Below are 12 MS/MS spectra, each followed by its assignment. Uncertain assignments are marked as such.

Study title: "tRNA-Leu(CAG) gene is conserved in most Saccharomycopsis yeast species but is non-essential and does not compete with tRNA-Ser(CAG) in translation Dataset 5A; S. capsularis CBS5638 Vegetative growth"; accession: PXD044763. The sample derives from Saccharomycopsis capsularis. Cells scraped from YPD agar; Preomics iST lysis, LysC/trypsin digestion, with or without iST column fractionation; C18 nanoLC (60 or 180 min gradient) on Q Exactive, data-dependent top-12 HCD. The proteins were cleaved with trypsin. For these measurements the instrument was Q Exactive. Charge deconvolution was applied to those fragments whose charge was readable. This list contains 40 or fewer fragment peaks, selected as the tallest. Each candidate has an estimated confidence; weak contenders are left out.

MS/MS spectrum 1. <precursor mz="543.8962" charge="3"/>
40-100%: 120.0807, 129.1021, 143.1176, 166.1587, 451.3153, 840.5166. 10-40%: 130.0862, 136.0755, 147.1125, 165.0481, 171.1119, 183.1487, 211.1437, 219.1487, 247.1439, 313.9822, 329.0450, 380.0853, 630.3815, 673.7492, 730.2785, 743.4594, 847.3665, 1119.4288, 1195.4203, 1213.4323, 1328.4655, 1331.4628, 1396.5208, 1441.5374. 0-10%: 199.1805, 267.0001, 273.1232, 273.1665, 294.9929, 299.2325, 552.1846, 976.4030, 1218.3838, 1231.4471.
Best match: GLIDQFYEDYNSK with a calcium ion in place of two protons (+37.947 Da) (unlocalised) (0.90)
Matched peaks:
m/z 143.12: a2
m/z 120.08: imm F
m/z 129.10: y1-H2O
m/z 130.09: y1-NH3
m/z 147.11: y1
m/z 1328.47: y10-H2O
m/z 136.08: imm Y
m/z 1441.54: y11-H2O
m/z 1213.43: y9-H2O
m/z 1119.43: b9
m/z 730.28: y11^2
m/z 1396.52: b11
m/z 673.75: y10^2
m/z 171.11: b2
m/z 1231.45: y9

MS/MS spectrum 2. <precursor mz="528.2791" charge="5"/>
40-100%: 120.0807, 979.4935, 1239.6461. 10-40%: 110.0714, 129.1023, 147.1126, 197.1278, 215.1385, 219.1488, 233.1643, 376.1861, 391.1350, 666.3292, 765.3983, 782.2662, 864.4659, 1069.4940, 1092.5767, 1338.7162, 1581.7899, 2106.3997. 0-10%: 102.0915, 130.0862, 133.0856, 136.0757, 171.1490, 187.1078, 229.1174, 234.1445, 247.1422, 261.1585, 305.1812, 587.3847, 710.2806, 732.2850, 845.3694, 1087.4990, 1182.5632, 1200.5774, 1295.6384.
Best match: ELIDVAHSYGIVVFLDVVHSHASK picked at isotope +2 (0.90)
Mods: none | Intensity explained: 67%
Matched peaks:
m/z 120.08: imm F
m/z 979.49: y9
m/z 1239.65: y11
m/z 1092.58: y10
m/z 666.33: y6
m/z 233.16: internal FL-CO
m/z 765.40: y7
m/z 1338.72: y12
m/z 110.07: imm H
m/z 129.10: y1-H2O
m/z 219.15: internal VF-CO
m/z 147.11: y1
m/z 215.14: a2
m/z 376.19: internal FLD
m/z 864.47: y8
m/z 305.18: y3
m/z 234.14: y2
m/z 136.08: imm Y
m/z 247.14: internal VF
m/z 261.16: internal FL
m/z 229.12: internal ID
m/z 130.09: y1-NH3

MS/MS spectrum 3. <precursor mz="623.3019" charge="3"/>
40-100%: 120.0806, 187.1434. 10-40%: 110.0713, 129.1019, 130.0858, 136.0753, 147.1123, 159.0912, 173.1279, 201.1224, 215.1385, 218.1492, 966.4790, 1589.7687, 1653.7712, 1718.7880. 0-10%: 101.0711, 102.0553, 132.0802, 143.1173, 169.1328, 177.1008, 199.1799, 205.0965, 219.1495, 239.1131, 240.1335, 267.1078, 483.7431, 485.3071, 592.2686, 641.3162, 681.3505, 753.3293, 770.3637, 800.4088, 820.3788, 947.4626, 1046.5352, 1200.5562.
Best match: FGWDTHGVPVEHEIDK picked at isotope +2 (0.90)
Mods: none | Intensity explained: 54%
Matched peaks:
m/z 120.08: imm F
m/z 159.09: imm W
m/z 110.07: imm H
m/z 129.10: y1-H2O
m/z 966.48: y8
m/z 130.09: y1-NH3
m/z 147.11: y1
m/z 1718.79: y15
m/z 641.32: y5
m/z 177.10: a2
m/z 102.06: imm E
m/z 592.27: internal PVEHE
m/z 205.10: b2
m/z 753.33: y6-NH3
m/z 770.36: y6
m/z 239.11: internal TH
m/z 267.11: internal EH
m/z 483.74: y8^2

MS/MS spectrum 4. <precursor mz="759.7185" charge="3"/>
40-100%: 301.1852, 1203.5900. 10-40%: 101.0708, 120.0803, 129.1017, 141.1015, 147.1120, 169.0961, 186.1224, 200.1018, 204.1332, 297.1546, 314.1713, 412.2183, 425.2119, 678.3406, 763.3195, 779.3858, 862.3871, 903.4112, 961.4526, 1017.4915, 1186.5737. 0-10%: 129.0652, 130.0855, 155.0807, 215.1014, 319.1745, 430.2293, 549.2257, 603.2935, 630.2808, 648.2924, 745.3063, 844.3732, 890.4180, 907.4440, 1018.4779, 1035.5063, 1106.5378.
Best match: no confident match

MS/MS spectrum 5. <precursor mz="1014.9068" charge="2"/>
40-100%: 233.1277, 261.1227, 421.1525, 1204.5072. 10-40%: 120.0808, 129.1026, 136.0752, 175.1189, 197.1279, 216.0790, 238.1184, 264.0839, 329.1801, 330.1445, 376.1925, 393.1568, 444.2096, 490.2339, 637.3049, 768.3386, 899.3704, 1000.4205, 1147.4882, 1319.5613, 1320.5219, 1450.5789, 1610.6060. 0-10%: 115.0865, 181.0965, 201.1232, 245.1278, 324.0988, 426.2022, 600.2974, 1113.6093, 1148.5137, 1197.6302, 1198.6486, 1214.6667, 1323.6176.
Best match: GTPYC(+57.02)MN(+0.98)GFTMMFNNSR (0.99)
Mods: carbamidomethylation on C5 and deamidation on N7 | Precursor error: -0.4 ppm | Intensity explained: 75%
Matched peaks:
m/z 233.13: internal PY-CO
m/z 421.15: internal PYC(+57.02)
m/z 261.12: internal PY
m/z 1204.51: y10
m/z 1319.56: y11
m/z 136.08: imm Y
m/z 637.30: y5
m/z 120.08: imm F
m/z 1450.58: y12
m/z 768.34: y6
m/z 899.37: y7
m/z 490.23: y4
m/z 175.12: y1
m/z 1000.42: y8
m/z 1610.61: y13
m/z 376.19: y3
m/z 238.12: b3-H2O
m/z 1147.49: y9
m/z 393.16: internal MFN
m/z 324.10: internal YC(+57.02)
m/z 245.13: y2-NH3

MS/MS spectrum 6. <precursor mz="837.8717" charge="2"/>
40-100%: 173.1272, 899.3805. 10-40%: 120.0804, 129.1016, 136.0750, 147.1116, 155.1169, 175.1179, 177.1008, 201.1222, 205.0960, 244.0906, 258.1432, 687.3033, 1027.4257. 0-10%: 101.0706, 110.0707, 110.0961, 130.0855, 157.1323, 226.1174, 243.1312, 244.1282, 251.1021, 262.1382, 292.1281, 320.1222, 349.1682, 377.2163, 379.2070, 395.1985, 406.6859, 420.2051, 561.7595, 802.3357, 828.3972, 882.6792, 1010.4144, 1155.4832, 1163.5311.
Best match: no confident match

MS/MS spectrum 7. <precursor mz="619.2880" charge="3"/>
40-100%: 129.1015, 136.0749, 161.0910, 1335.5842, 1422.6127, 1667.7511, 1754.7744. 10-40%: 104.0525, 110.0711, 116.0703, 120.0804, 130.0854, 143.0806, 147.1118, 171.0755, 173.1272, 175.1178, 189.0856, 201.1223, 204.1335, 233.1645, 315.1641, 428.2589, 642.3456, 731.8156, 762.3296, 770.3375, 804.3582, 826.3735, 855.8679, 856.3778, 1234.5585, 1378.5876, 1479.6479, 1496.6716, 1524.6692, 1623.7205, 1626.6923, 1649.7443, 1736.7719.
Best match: TSGNYVTVIGHNLEEGK with a calcium ion in place of two protons (+37.947 Da); the site is not settled (0.40)
Matched peaks:
m/z 1667.75: y15
m/z 161.09: a2
m/z 136.07: imm Y
m/z 1754.77: y16
m/z 129.10: y1-H2O
m/z 204.13: y2
m/z 1479.65: y13-NH3
m/z 147.11: y1
m/z 189.09: b2
m/z 110.07: imm H
m/z 1649.74: y15-H2O
m/z 1496.67: y13
m/z 130.09: y1-NH3
m/z 762.33: b14^2
m/z 1234.56: y11
m/z 1736.77: y16-H2O
m/z 315.16: y3-H2O
m/z 171.08: b2-H2O
m/z 201.12: internal VT
m/z 173.13: internal VT-CO

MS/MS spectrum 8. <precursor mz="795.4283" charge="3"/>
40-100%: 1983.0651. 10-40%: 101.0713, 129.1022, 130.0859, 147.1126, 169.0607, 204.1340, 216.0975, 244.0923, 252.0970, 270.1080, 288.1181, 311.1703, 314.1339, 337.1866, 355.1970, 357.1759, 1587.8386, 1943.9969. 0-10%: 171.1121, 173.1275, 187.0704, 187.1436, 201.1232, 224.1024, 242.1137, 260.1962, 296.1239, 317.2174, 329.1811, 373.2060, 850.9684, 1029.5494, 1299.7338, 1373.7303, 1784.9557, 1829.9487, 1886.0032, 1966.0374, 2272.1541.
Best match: EGTIPTDLEQATGLERLELLGK picked at isotope +1 (0.90)
Mods: none | Intensity explained: 59%
Matched peaks:
m/z 1983.07: y18
m/z 270.11: b3-H2O
m/z 288.12: b3
m/z 101.07: imm Q
m/z 147.11: y1
m/z 314.13: internal PTD
m/z 204.13: y2
m/z 169.06: b2-H2O
m/z 129.10: y1-H2O
m/z 130.09: y1-NH3
m/z 1886.00: y17
m/z 1966.04: y18-NH3
m/z 171.11: internal GL
m/z 296.12: internal PTD-H2O
m/z 187.07: b2
m/z 1784.96: y16
m/z 317.22: y3

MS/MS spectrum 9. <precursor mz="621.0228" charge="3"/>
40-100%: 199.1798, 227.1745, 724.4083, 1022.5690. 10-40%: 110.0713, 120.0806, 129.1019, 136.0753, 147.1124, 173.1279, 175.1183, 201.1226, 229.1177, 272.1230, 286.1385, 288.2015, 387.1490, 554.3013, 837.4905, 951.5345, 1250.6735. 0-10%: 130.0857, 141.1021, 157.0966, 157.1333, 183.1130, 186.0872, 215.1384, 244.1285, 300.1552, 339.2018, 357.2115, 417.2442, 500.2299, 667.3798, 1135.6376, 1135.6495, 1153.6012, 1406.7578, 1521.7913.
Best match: QGARPVKDVALDFSRAK picked at isotope +3 (0.50)
Matched peaks:
m/z 1022.57: b10
m/z 129.10: y1-H2O
m/z 1250.67: b12
m/z 201.12: y2-NH3
m/z 120.08: imm F
m/z 951.53: b9
m/z 286.14: internal DVA
m/z 147.11: y1
m/z 300.16: internal ALD
m/z 130.09: y1-NH3
m/z 1135.65: b11
m/z 186.09: b2

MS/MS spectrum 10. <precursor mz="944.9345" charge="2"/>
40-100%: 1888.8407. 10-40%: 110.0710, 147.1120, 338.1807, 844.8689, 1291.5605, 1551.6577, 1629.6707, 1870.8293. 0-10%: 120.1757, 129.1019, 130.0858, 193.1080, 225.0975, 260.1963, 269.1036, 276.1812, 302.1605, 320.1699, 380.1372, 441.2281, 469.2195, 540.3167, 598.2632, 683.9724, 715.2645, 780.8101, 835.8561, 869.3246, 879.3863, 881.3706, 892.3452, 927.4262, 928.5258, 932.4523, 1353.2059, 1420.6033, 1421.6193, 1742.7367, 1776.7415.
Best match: unknown

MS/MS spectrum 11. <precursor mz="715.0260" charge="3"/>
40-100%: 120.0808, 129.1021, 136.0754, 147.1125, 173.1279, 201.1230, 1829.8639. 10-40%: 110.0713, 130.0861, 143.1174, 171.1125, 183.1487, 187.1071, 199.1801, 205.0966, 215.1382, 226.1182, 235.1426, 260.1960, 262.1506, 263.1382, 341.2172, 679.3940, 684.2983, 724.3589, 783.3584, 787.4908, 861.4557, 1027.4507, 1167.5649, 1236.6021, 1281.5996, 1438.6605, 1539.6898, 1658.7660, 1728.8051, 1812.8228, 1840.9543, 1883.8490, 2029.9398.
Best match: LSITAVEAFPVDAFSPEAIK + a calcium ion in place of two protons (+37.947 Da) (site open) (0.25) or ITDKHEQEMTLLNEGVSAK (0.25)
Different peptides fit this precursor.
Matched peaks for the leading candidate:
m/z 120.08: imm F
m/z 129.10: y1-H2O
m/z 173.13: a2
m/z 147.11: y1
m/z 201.12: b2
m/z 1829.86: y17
m/z 1281.60: b12
m/z 1812.82: b17
m/z 130.09: y1-NH3
m/z 143.12: internal AV-CO
m/z 260.20: y2
m/z 1728.81: y16
m/z 2029.94: y19
m/z 171.11: internal AV
m/z 1883.85: b18
m/z 215.14: internal IT

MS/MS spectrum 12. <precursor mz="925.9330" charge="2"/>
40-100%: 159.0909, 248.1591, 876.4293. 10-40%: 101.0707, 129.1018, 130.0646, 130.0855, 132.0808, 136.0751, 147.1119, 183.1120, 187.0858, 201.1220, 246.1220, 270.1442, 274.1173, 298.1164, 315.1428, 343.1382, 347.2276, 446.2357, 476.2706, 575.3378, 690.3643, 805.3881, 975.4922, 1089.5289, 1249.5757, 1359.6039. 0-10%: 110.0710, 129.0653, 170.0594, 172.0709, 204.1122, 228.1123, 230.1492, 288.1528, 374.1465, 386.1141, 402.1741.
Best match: no peptide assigned